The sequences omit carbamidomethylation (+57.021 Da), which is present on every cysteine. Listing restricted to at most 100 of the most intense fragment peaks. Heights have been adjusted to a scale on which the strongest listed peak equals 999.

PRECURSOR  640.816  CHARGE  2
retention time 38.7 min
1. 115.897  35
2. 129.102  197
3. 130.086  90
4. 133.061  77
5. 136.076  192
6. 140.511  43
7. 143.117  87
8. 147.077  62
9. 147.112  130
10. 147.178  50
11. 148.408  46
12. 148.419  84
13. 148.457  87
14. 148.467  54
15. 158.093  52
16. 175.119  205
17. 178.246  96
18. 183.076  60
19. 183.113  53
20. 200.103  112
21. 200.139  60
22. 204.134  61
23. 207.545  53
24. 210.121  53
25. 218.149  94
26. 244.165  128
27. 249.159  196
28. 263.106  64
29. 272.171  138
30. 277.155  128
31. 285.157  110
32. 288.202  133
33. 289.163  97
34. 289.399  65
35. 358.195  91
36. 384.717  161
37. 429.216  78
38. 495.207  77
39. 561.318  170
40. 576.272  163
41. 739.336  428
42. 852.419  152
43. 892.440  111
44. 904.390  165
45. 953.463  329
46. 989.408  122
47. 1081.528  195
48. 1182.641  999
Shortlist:
- AQQTIYSAENR | 0.99
Theoretical neutral mass: 1279.6157 Da
Matched intensity: 32%
Backbone bonds with an ion: 7 of 10
Source protein: succinate dehydrogenase (g.20517, A0A1B6EZ12)
Residues: 235-245
Observed mass: 1279.617 Da
Termini: one end was not made by the enzyme
Assignments:
Imm-Y 136.076
y1-NH3 158.093
y1 175.119
b2-NH3 183.076
b2 200.103
y2 289.163
b4 429.216
y5 576.272
y6 739.336
y7 852.419
y8 953.463
y9 1081.528

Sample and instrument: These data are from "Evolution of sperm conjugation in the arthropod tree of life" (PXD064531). The sample: organism: Cuerna striata; material: spermatostyles (pooled from several males); extract: SDS-PAGE gel slice, in-gel tryptic digest; fraction: gel slice 2. The digestion used trypsin. These spectra were measured on Orbitrap Fusion Lumos.